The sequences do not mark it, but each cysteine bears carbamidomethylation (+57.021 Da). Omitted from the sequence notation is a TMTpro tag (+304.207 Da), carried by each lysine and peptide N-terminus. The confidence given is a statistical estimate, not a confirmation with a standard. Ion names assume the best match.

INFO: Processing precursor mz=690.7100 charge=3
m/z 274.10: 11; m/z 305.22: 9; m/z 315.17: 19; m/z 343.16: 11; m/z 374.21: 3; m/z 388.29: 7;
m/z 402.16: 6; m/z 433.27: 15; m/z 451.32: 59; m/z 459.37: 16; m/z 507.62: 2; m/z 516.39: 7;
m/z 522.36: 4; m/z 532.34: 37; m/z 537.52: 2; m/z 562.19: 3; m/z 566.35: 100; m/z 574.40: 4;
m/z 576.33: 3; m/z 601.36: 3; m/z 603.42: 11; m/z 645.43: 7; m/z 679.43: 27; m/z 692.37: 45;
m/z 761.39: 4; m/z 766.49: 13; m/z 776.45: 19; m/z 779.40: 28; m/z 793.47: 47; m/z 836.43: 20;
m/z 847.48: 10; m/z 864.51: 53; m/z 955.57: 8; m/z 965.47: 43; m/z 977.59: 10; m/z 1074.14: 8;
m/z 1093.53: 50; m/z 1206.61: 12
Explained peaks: 451.32: y(1), 566.35: y(2), 679.43: y(3), 793.47: y(4), 864.51: y(5), 977.59: y(6), 433.27: b(1), 532.34: b(2), 692.37: b(3), 779.40: b(4), 836.43: b(5), 965.47: b(6), 1093.53: b(7), 1206.61: b(8), 776.45: y(4)-NH3, 847.48: y(5)-NH3, 761.39: b(4)-H2O, 274.10: int(SGE), 343.16: int(NLD), 402.16: int(SGEQ)
Sequence: QVCSGEQLANLDK (prob. 0.99)
Modifications: only the fixed ones | Chemical formula: C75[13C]14H150N20[15N]4O29S | Calculated monoisotopic mass: 2069.1072 Da | Share of listed intensity explained: 82% | Backbone bonds with an ion: 12 of 12 | Protein match: Exocyst complex component 5 (EXOC5, O00471) | Position in protein: 673-685 | Species: Homo sapiens | Order not shown by the fragments: none

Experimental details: The biological material was derived from Homo sapiens. Sample details: run type: fraction series; extract: whole proteome (no phospho-enrichment); tmt channels: vehicle (DMSO) or ALK inhibitor (AL1), monoculture or coculture with fibroblasts, 4 replicates each; fraction: 11. The protease here was trypsin. MS instrument: Q Exactive.